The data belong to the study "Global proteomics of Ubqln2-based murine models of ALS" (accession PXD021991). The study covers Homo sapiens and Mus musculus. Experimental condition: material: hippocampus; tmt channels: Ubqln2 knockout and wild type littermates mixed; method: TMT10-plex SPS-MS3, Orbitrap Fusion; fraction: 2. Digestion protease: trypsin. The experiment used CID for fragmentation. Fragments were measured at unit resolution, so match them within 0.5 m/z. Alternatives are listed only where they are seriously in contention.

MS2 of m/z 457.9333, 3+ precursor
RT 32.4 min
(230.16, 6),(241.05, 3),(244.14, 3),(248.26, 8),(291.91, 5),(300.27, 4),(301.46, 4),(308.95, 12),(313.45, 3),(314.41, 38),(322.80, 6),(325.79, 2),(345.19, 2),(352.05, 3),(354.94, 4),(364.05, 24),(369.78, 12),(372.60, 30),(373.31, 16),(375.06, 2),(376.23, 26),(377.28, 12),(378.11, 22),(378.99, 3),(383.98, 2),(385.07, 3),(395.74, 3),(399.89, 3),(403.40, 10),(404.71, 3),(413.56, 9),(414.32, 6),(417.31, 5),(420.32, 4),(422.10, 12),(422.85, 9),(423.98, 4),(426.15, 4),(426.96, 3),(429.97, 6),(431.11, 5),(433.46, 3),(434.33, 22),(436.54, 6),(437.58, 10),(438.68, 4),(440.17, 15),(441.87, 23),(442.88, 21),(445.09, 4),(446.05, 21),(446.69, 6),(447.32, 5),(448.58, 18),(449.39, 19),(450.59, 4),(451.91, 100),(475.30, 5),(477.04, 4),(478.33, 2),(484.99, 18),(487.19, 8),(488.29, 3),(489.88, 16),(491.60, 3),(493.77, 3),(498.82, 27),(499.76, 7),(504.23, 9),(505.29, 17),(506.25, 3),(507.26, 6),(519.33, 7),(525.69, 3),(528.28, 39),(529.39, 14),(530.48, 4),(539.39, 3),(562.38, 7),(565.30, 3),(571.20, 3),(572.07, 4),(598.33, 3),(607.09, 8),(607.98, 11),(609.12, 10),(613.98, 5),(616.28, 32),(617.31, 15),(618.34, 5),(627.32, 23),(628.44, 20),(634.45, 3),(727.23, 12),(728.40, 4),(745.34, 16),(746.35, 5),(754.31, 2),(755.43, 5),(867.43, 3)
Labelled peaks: 376.23 is y1 +K[TMT6plex], 504.23 is y2 +Q, 867.43 is y5 +LHI, 434.33 is y5++, 345.19 is b1 +[TMT6plex]-D, 505.29 is b2 +C[Carbamidomethyl], 755.43 is b4 +LH, 498.82 is b6++ +IQ, 489.88 is b6-H2O++, 378.11 is b4++ or y4++, 487.19 is b2-H2O or y2-NH3, 451.91 is precursor-H2O+++, 506.25 is b2 iso1
Interpretation: [TMT6plex]-DC[Carbamidomethyl]LHIQK[TMT6plex] [0.98]
Modified residues: a TMT 6/10/11-plex tag on the N-terminus, carbamidomethylation on C2 and a TMT 6/10/11-plex tag on K7; Error: +2.5 ppm; Share of listed intensity explained: 25%; Backbone bonds with an ion: 5 of 6; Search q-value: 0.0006; From protein: Coiled-coil domain-containing protein 66 (CCDC66, A2RUB6); Observed mass: 1370.778 Da; Residues whose order the peaks leave open: L3-H4